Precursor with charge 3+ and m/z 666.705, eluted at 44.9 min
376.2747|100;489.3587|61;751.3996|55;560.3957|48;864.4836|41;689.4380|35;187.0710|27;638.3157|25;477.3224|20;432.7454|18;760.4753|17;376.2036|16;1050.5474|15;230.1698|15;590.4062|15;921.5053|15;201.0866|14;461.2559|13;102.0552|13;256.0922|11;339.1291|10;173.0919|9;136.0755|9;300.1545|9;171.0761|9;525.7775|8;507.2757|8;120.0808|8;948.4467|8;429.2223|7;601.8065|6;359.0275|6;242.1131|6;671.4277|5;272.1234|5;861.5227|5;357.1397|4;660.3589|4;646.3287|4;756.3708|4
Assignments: 102.0552 = immonium E; 136.0755 = immonium Y; 173.0919 = internal-TA; 187.0710 = internal-GE; 201.0866 = internal-AE; 230.1698 = cleaved tag; 272.1234 = internal-AEA; 300.1545 = internal-IGE; 376.2747 = y1; 489.3587 = y2; 507.2757 = b2; 560.3957 = y3; 638.3157 = b3; 671.4277 = y4-18; 689.4380 = y4; 751.3996 = b4; 760.4753 = y5; 861.5227 = y6; 864.4836 = b5; 921.5053 = b6; 1050.5474 = b7
Proposed sequence: [TMT6plex]-YNMLIGESTAEAIK[TMT6plex] 0.99
Modified residues: a TMT 6/10/11-plex tag on the N-terminus and a TMT 6/10/11-plex tag on K14 | Explained intensity: 75% | Source protein: Cell shape-determining protein MreB (mreB, A0A6P1ZK34) | Protein positions: 207-220 | Taxon: Oceanidesulfovibrio marinus | Order not fixed by the main ion series: Y1-N2

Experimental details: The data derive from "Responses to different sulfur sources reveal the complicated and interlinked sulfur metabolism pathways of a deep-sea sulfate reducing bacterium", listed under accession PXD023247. The sample originates from Oceanidesulfovibrio marinus. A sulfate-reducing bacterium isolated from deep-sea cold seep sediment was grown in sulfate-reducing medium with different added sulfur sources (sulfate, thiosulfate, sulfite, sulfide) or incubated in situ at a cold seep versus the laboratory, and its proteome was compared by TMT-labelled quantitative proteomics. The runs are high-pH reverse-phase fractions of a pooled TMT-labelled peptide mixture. Sample conditions: run type: fraction series; strain: CS1; material: cells. Proteolysis: trypsin. Instrument: Q Exactive Plus (fragmentation by HCD).